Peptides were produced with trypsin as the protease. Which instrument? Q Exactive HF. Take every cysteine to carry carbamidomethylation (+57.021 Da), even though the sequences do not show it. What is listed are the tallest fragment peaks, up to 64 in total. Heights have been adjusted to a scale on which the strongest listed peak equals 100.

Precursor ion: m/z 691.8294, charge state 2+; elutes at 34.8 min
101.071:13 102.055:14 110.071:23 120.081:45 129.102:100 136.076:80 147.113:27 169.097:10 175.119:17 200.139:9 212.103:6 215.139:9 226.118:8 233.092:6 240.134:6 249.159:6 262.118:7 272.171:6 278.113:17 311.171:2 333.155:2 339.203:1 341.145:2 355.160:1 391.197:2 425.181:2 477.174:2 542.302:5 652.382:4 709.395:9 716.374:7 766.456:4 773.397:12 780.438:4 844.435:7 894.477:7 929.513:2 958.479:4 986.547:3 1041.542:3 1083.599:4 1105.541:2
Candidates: {"YNFNAGPSM[+15.9949]LPR": "99%"}
Mods: oxidation on M9 | Chemical formula: C61H91N17O18S | Calculated monoisotopic mass: 1381.6449 Da | Explained intensity: 47% | Bond coverage: 7 of 11 | Precursor neutral mass: 1381.644 Da | Residues whose order the peaks leave open: Y1-N2, P7-L10
Fragment annotation:
- 136.076: imm(Y)
- 120.081: imm(F)
- 175.119: y1
- 278.113: b2
- 773.397: y7
- 709.395: y7-CH4SO
- 226.118: int AGP
- 844.435: y8
- 716.374: y6
- 894.477: y9-CH4SO
- 272.171: y2
- 780.438: y8-CH4SO
- 958.479: y9
- 652.382: y6-CH4SO
- 1041.542: y10-CH4SO
- 1105.541: y10
- 333.155: int FNA
- 425.181: b3